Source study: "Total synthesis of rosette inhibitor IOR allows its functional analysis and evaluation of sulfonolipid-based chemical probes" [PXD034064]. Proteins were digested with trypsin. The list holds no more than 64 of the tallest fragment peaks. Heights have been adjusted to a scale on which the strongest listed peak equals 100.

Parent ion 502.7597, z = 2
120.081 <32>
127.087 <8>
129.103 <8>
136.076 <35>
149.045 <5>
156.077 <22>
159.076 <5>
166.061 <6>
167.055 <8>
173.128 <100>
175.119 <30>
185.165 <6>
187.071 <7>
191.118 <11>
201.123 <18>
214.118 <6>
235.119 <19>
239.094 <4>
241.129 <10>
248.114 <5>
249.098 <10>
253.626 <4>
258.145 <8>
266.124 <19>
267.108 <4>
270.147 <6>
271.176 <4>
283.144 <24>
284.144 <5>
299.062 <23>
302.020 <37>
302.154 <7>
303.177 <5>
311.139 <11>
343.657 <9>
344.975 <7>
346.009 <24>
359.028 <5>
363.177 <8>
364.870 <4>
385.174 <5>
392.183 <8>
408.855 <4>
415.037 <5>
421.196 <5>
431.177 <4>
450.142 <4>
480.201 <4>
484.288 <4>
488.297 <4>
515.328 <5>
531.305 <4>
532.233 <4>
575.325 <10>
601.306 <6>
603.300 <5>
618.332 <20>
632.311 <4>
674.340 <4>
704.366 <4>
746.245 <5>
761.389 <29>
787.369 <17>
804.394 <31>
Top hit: SLGESGK(+43.01)QR
ID confidence: highly likely, 85%
PTMs: carbamylation on K7 | Calculated mass: 1003.5047 Da | Matched intensity: 31%
Fragment annotation: a2+ 173.128; y7+ 804.394; y1+ 175.119; y5+ 618.332; b2+ 201.123; y7-NH3+ 787.369; b3+ 258.145; y5-NH3+ 601.306; y2+ 303.177; y4+ 531.305